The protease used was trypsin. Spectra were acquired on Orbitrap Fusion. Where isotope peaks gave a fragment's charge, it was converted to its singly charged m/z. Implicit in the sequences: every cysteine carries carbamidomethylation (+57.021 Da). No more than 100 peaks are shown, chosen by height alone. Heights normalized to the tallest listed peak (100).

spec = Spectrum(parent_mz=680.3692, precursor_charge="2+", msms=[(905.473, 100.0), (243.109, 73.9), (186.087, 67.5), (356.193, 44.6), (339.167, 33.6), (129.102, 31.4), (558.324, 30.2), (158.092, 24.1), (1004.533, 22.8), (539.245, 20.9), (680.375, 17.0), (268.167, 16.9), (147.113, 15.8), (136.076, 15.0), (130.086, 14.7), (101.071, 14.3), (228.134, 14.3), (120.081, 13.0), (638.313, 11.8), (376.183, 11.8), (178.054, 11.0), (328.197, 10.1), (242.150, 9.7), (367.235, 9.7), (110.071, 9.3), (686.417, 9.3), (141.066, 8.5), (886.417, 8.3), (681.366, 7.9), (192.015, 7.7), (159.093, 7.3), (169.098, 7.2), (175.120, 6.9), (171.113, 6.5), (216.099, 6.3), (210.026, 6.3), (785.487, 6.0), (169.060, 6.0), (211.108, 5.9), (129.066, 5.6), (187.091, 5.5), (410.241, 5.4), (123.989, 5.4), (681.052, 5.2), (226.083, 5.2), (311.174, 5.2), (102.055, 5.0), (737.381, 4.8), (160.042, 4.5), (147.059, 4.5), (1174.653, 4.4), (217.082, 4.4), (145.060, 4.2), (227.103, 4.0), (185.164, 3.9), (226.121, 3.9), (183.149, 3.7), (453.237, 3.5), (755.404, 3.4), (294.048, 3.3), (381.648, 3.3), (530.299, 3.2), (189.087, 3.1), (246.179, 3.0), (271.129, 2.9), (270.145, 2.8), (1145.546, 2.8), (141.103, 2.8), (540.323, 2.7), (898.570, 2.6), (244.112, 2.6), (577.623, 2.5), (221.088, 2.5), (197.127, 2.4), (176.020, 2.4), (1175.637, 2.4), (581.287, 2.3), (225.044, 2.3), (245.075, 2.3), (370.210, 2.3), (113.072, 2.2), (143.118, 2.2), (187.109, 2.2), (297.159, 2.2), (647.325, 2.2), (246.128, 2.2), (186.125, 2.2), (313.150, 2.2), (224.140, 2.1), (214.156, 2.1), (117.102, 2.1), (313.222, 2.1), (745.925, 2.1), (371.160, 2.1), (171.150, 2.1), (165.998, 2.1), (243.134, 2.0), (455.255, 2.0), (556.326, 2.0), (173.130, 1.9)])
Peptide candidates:
1. NAGLVPAVVYGGDK | confident
Formula: C61H98N16O19
Theoretical neutral mass: 1358.7194 Da
Precursor error: +3.3 ppm
Bond coverage: 9 of 13
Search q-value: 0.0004
Precursor neutral mass: 1358.724 Da
Stretches of unproven order: N1-A2, P6-A7, G11-D13
Ions assigned:
y9: 905.473
b3: 243.109
b2: 186.087
b4: 356.193
b4-NH3: 339.167
y1-H2O: 129.102
a2: 158.092
y10: 1004.533
y5: 539.245
int(VPA): 268.167
y1: 147.113
imm Y: 136.076
y1-NH3: 130.086
int(AG-CO): 101.071
y6: 638.313
y4: 376.183
a4: 328.197
int(AGL): 242.150
int(GLVP): 367.235
int(PA): 169.098
int(GL): 171.113
b2-NH3: 169.060
int(AG): 129.066
b2 13C: 187.091
b3-NH3: 226.083
y7: 737.381
y12: 1174.653
y9++: 453.237
int(PAVVY): 530.299
int(PA-CO): 141.103
b3 13C: 244.112
int(VP): 197.127
int(GL-CO): 143.118
b5: 455.255